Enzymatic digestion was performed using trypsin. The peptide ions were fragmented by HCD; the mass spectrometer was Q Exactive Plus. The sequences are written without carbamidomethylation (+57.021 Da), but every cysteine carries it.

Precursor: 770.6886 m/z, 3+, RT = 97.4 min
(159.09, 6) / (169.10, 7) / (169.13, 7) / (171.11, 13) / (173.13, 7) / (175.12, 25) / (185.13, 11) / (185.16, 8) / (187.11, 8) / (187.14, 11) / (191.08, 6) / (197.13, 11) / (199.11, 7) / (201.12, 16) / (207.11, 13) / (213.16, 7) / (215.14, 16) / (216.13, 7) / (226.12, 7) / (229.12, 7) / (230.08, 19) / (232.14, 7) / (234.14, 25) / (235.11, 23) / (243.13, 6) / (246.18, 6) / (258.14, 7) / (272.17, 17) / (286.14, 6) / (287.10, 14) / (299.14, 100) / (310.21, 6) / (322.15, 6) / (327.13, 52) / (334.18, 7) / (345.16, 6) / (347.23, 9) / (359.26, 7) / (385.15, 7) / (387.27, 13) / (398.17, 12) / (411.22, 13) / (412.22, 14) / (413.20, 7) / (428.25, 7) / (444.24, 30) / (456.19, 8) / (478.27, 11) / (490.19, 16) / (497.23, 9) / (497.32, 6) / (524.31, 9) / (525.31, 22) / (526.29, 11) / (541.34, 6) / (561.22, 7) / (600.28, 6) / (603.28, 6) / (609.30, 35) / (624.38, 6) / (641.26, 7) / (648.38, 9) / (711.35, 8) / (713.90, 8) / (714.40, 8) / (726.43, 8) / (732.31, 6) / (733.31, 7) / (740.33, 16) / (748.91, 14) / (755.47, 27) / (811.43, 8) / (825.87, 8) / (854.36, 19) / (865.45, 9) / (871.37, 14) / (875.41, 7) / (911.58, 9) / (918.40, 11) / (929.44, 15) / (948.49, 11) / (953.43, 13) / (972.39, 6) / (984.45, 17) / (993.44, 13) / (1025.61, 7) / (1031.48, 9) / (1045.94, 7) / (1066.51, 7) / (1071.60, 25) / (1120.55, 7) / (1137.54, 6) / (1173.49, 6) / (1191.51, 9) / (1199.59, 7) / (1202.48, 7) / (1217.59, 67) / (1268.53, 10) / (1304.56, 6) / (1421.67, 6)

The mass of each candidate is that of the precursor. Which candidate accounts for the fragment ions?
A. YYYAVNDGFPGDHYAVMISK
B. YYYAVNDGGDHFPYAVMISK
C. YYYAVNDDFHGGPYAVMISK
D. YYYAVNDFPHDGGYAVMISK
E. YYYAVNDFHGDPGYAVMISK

A, that is, YYYAVNDGFPGDHYAVMISK.

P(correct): 99%
Fragment matches: 234.14 is y2, 347.23 is y3, 478.27 is y4, 648.38 is y6, 811.43 is y7, 948.49 is y8, 1120.55 is y10, 1217.59 is y11, 609.30 is y11^2, 1421.67 is y13, 711.35 is y13^2, 825.87 is y15^2, 875.41 is y16^2, 327.13 is b2, 490.19 is b3, 561.22 is b4, 216.13 is y2-H2O, 1199.59 is y11-H2O, 600.28 is y11-H2O^2, 871.37 is b7-H2O, 1173.49 is b10-NH3, 299.14 is a2, 287.10 is int. NDG, 334.18 is int. YAV, 398.17 is int. YYA, 497.23 is int. YYAV, 641.26 is int. PGDHYA